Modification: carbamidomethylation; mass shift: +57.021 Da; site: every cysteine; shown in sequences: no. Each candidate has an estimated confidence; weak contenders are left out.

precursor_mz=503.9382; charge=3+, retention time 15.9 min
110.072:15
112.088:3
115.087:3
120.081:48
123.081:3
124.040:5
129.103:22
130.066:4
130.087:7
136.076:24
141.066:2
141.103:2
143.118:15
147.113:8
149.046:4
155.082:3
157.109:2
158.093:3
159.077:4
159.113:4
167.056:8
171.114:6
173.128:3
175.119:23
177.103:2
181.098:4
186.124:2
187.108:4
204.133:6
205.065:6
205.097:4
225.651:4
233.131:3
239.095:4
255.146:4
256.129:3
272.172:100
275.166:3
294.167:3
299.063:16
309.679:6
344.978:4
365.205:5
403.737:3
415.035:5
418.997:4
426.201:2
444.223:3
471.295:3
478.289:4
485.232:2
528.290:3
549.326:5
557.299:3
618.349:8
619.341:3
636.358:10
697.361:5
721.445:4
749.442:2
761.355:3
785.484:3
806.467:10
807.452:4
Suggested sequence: RHAIASLGM(+15.99)IGDPR [99%]
PTMs: oxidation on M9 | Calculated mass: 1508.7882 Da | Bonds covered: 11 of 13 | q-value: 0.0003 | Protein: HEAT repeat domain-containing protein (NITMOv2_4500, A0A0K2GJ22) | Protein positions: 276-289 | Protein's organism: Nitrospira moscoviensis | Observed mass: 1508.793 Da | Residues the ladder does not order: R1-H2, G11-D12
Peaks accounted for: imm H (110.072); imm R-NH3 (112.088); AS-H2O internal (141.066); LG-CO internal (143.118); y1-H2O (157.109); y1-NH3 (158.093); AS internal (159.077); LG internal (171.114); y1 (175.119); GM(+15.99) internal (205.065); y2-NH3 (255.146); y2 (272.172); b5²⁺ (275.166); b2 (294.167); b6-H2O²⁺ (309.679); b3 (365.205); b8²⁺ (403.737); y4 (444.223); b4 (478.289); b5 (549.326); y5 (557.299); b6-H2O (618.349); b6 (636.358); y7-CH4SO (697.361); a7 (721.445); b7 (749.442); y7 (761.355); b8 (806.467)

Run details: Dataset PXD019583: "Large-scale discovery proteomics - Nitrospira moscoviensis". Organism(s): Nitrospira moscoviensis. Experimental condition: strain: M-1; genome: NZ_CP011801.1; material: cells; medium: NOB mineral salts medium with nitrite; setting: membrane bioreactor, steady state; extract: membrane protein fraction (DDM solubilised). Digestion enzyme: trypsin. Mass spectrometer used: Q Exactive.